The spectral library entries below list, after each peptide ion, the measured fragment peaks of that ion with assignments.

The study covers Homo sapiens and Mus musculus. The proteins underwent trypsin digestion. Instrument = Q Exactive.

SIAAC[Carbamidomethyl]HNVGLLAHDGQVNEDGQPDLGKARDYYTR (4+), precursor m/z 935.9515
272.1600,0.37 b3
602.2913,0.24 y4
621.8301,0.68 y10²⁺
672.8448,0.14 b13²⁺
715.3974,0.13
727.8646,0.15 y12²⁺
730.3589,0.29 b14²⁺
779.7178,0.23
780.0492,0.41
819.7536,0.17
820.0837,0.31
820.4148,0.63 y14²⁺
822.8979,0.29 b16²⁺
823.3896,0.17
825.0502,0.21
826.3828,0.14
845.3925,0.41 y22³⁺
850.6553,0.26
854.3996,0.13
868.4125,0.23
868.6630,0.21
869.0641,0.13 y23³⁺
869.4085,0.24 y15-NH3²⁺
872.4332,0.25 b17²⁺
877.9306,0.17 y15²⁺
878.4213,0.15
881.9158,0.20
885.9283,0.45
886.1694,0.51
886.4255,1.00
887.4142,0.12
907.4257,0.14
927.9496,0.19
931.6986,0.60 prec-NH3⁴⁺
931.9475,0.67 prec-NH3⁴⁺ iso1
942.4517,0.19 y16²⁺
959.0106,0.17
963.4722,0.36 y26³⁺
994.4710,0.13
999.4666,0.58 y17²⁺
1005.4927,0.13 b10-H2O
1023.5016,0.27 b10
1034.4988,0.25 y28³⁺
1049.0034,0.33 y18²⁺
1051.4712,0.16
1072.0925,0.25
1075.1935,0.13
1080.1976,0.20 y29³⁺
1080.5197,0.50
1133.5367,0.12 y30³⁺
1133.8716,0.34 y30³⁺ iso1
1136.5868,0.16 b11
1141.5452,0.72 y20²⁺
1157.2390,0.13
1157.5494,0.15
1181.2598,0.18
1181.5647,0.42
1181.8802,0.19
1199.0591,0.54 y21²⁺
1207.6251,0.28 b12
1208.6180,0.35 b12 iso1
1250.5613,0.13
1267.5950,0.19 y22²⁺
1445.2030,0.16
Confidence in the match: secure